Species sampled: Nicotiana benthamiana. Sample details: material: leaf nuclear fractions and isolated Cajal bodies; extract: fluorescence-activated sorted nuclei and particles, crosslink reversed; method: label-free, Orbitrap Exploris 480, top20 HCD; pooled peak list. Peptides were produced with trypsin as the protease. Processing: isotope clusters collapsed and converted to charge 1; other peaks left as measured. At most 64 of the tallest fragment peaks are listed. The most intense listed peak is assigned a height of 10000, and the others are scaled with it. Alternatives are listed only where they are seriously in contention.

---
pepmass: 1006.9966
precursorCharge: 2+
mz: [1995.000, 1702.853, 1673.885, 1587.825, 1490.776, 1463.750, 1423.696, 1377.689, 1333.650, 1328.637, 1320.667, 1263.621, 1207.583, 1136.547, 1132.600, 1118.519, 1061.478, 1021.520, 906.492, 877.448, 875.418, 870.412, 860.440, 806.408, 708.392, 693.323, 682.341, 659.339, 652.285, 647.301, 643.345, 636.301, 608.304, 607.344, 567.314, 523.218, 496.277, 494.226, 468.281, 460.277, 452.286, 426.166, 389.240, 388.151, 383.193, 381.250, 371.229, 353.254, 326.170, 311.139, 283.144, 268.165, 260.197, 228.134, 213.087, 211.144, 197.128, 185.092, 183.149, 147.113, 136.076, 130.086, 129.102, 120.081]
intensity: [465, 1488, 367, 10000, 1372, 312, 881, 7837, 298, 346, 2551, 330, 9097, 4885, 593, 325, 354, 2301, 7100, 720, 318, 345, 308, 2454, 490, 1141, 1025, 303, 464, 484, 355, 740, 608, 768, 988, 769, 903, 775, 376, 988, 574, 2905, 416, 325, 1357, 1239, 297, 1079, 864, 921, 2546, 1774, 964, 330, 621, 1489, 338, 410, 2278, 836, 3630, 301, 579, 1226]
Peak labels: 147.113: y1 +K; 260.197: y2 +L; 389.240: y3 +E; 460.277: y4 +A; 607.344: y5 +F; 708.392: y6 +T; 906.492: y8 +PT; 1021.520: y9 +D; 1136.547: y10 +D; 1207.583: y11 +A; 1320.667: y12 +L; 1377.689: y13 +G; 1490.776: y14 +L; 1587.825: y15 +P; 1702.853: y16 +D; 311.139: b2 +YF; 426.166: b3 +D; 523.218: b4 +P; 636.301: b5 +L; 693.323: b6 +G; 806.408: b7 +L; 877.448: b8 +A; 129.102: y1-H2O; 130.086: y1-NH3; 371.229: y3-H2O; 283.144: a2; 608.304: a5; 183.149: internal PL-CO; 185.092: internal DP-CO; 211.144: internal PL; 213.087: internal DP; 268.165: internal PLG; 326.170: internal DPL; 381.250: internal PLGL; 383.193: internal DPLG; 452.286: internal PLGLA; 567.314: internal PLGLAD; 647.301: internal PTTFAE; 120.081: imm. F; 136.076: imm. Y
Proposed peptides: {"YFDPLGLADDPTTFAELK": "99%"}
PTMs: none
Molecular formula: C94H137N19O30
Calculated mass: 2011.9779 Da
Intensity explained: 88%
Peptide ends: one end was not made by the enzyme
Stretches of unproven order: Y1-F2, P11-T12